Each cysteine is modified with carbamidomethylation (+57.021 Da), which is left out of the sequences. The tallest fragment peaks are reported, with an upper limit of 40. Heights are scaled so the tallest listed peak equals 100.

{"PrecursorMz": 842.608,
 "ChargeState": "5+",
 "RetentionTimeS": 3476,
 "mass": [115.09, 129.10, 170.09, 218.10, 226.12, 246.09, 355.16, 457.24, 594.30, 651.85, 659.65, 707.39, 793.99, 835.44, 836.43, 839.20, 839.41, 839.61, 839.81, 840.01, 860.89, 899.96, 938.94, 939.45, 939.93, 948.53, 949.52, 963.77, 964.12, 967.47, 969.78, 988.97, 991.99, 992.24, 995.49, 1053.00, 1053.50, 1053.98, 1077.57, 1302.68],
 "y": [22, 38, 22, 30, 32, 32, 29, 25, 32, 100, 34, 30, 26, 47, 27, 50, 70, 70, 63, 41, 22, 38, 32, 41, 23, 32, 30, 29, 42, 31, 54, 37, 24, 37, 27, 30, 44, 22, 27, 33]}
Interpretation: NMVQDKDHIMEHLEGVIDKPETDMTPQELQLHYFK
How sure: 90%
Mods: none | Theoretical neutral mass: 4208.0017 Da | Backbone bonds with an ion: 13 of 34 | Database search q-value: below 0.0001 | Order not fixed by the main ion series: N1-M2, V3-E14, G15-V16, P20-T25, P26-Q27, Y33-K35
Peak identities: y3 = 457.24 | y4 = 594.30 | y5 = 707.39 | y6 = 835.44 | y7 = 948.53 | y8 = 1077.57 | y10 = 1302.68 | y10++ = 651.85 | y16++ = 988.97 | y16+++ = 659.65 | b2 = 246.09 | b14++ = 860.89 | b16++ = 938.94 | b17++ = 995.49 | b18++ = 1053.00 | b25+++ = 969.78 | y1-H2O = 129.10 | a2 = 218.10 | p-NH3^5 = 839.20 | PQ internal = 226.12 | PQE internal = 355.16 | p-NH3^5 13C = 839.41 | p-NH3^5 13C2 = 839.61 | p-NH3^5 13C3 = 839.81 | b16++ 13C = 939.45 | b18++ 13C = 1053.50

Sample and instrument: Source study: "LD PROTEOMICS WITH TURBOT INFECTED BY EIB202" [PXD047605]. The sample was prepared from Scophthalmus maximus. The sample: material: liver lipid droplets; time: 48 hours post-injection; treatment: PBS injection (control). The digest was prepared with trypsin. Spectra were acquired by HCD fragmentation; the instrument was Q Exactive HF.